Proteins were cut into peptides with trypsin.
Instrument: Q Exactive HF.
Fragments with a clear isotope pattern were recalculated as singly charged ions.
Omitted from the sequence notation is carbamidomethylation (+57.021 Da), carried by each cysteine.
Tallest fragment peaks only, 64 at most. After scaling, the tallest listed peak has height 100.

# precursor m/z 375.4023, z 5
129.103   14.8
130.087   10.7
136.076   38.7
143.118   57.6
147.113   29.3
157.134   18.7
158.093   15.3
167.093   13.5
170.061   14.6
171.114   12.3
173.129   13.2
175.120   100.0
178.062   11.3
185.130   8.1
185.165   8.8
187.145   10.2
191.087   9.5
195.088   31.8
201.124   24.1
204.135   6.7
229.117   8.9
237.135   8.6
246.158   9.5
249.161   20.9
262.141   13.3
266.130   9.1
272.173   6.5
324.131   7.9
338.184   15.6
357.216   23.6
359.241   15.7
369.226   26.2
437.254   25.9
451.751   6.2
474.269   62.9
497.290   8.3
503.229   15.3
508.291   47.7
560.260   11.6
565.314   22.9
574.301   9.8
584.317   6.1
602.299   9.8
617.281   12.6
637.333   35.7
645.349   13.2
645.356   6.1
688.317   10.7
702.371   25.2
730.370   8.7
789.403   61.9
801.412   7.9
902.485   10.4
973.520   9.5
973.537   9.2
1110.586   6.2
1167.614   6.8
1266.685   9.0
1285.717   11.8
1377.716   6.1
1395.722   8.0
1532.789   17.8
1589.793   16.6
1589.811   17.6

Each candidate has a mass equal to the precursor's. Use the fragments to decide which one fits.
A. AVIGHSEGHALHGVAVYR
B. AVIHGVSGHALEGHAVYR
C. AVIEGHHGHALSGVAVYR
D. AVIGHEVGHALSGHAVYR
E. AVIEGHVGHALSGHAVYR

Chosen: D (AVIGHEVGHALSGHAVYR).

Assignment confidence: very high
Peak assignments:
* 175.12 = y1
* 789.40 = y7
* 143.12 = a2
* 508.29 = y4
* 136.08 = immonium Y
* 195.09 = GH internal
* 437.25 = y3
* 702.37 = y6
* 201.12 = LS internal
* 157.13 = AL-CO internal
* 1532.79 = y14
* 1589.79 = y15
* 338.18 = y2
* 158.09 = y1-NH3
* 167.09 = GH-CO internal
* 173.13 = LS-CO internal
* 645.35 = y5
* 171.11 = b2
* 902.49 = y8
* 973.52 = y9
* 1266.69 = y12
* 185.13 = AL internal
* 1395.72 = y13
* 324.13 = GHE internal
* 1167.61 = y11
* 451.75 = y8++
* 1110.59 = y10
* 1377.72 = y13-H2O